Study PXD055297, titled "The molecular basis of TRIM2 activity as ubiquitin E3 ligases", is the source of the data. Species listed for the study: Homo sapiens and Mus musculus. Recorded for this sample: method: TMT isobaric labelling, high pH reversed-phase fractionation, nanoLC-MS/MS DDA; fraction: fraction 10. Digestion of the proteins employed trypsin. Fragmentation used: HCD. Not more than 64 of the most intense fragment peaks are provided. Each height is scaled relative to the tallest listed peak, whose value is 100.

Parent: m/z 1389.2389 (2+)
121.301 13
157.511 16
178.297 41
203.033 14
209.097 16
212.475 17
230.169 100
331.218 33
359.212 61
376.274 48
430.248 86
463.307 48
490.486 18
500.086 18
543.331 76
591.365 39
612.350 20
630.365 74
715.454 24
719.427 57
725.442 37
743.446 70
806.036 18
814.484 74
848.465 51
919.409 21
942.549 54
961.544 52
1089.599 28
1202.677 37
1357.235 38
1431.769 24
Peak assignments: y1 +K(+229.16) = 376.274 | y2 +S = 463.307 | y3 +Q = 591.365 | y4 +Q = 719.427 | y5 +E = 848.465 | y6 +L = 961.544 | y8 +LQ = 1202.677 | b1 +(+229.16)-E = 359.212 | b2 +A = 430.248 | b3 +L = 543.331 | b4 +S = 630.365 | b5 +L = 743.446 | b6 +A = 814.484 | b7 +Q = 942.549 | b4-H2O = 612.350 | b5-H2O = 725.442 | a1 = 331.218 | a5 = 715.454 | p-CH4SO²⁺ = 1357.235 | cleaved tag = 230.169
Putative peptide: (+229.16)-EALSLAQM(+15.99)QEQTLQLEQQSK(+229.16) - almost certain, 99%
Modifications: a TMT 6/10/11-plex tag on the N-terminus, oxidation on M8 and a TMT 6/10/11-plex tag on K20
Chemical formula: C112[13C]8H203N29[15N]2O41S
Calculated monoisotopic mass: 2776.4683 Da
Protein match: ATPase family AAA domain-containing protein 3A (Atad3a, Q925I1)
Observed mass: 2776.463 Da